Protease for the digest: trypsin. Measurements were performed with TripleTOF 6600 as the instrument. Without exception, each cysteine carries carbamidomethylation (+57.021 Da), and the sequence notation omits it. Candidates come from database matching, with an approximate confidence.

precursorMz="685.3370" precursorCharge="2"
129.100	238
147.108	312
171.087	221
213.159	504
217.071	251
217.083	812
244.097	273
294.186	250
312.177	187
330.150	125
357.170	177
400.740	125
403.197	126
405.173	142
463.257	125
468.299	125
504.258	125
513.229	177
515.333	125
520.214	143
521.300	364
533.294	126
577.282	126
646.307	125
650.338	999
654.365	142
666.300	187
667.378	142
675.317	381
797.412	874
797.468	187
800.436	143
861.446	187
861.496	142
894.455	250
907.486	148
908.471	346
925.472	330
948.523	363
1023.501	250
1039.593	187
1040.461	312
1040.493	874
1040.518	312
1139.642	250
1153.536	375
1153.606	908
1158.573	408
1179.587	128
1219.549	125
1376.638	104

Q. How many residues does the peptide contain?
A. The peptide is 11 residues long.

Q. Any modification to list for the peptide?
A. No modification to report.

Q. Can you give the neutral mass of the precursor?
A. (m/z − 1.00728) × 2 = 1368.659 Da.

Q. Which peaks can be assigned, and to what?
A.
- y2, 294.186
- y4, 521.300
- y5, 650.338
- y6, 797.412
- y7, 925.472
- y8, 1040.493
- y9, 1153.606
- b2, 217.083
- y1-18, 129.100
- internal QFE, 405.173

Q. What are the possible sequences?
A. SEIDQFEQVFK
Estimated confidence: firm, 99%
Close rivals: none close